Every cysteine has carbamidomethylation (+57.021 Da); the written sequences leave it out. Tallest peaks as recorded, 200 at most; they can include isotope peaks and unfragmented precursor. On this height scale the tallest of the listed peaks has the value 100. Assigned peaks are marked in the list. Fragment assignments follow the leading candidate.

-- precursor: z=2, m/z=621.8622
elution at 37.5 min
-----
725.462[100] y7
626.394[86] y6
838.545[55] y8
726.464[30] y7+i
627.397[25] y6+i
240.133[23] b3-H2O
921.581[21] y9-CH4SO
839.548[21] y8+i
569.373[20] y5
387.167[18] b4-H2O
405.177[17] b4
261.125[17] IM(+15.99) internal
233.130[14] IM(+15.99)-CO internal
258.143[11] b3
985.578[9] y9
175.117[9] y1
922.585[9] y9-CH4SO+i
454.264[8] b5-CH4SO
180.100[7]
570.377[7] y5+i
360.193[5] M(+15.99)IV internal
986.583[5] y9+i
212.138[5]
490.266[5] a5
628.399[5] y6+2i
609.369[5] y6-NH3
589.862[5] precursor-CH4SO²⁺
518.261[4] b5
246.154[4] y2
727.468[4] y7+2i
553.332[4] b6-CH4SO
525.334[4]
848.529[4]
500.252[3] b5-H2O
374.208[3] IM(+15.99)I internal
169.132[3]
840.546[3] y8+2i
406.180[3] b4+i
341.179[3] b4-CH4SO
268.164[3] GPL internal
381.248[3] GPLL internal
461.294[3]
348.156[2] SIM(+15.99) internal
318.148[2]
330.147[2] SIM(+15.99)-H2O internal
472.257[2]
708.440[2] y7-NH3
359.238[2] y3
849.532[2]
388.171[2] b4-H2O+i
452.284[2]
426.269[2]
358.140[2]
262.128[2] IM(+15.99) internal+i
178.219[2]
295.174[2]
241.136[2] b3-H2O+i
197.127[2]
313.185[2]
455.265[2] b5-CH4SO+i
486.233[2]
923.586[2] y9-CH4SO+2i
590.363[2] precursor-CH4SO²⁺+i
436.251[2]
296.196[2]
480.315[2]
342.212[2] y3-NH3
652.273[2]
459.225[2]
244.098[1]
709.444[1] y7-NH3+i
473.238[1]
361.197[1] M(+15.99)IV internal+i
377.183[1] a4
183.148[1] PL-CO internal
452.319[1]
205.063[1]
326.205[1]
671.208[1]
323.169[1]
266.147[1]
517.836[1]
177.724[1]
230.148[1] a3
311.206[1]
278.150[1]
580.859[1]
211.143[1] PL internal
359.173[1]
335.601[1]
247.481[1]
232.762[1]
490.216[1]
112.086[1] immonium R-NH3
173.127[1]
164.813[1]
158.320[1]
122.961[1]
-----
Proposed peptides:
  GSIM(+15.99)IVGPLLAR	confident
Monoisotopic mass: 1241.7166 Da
Error: -5.4 ppm
Share of listed intensity explained: 88%
Backbone bonds with an ion: 8 of 11
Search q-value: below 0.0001
Organism: Flavobacterium johnsoniae

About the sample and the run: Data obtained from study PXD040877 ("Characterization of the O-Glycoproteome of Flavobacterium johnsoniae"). Sample from Flavobacterium johnsoniae UW101. Sample details: strain: UW101; material: soluble fraction; extract: SDS-PAGE gel bands, trypsin digest. The peptides come from proteins digested with trypsin. MS/MS acquired on Orbitrap Fusion Lumos.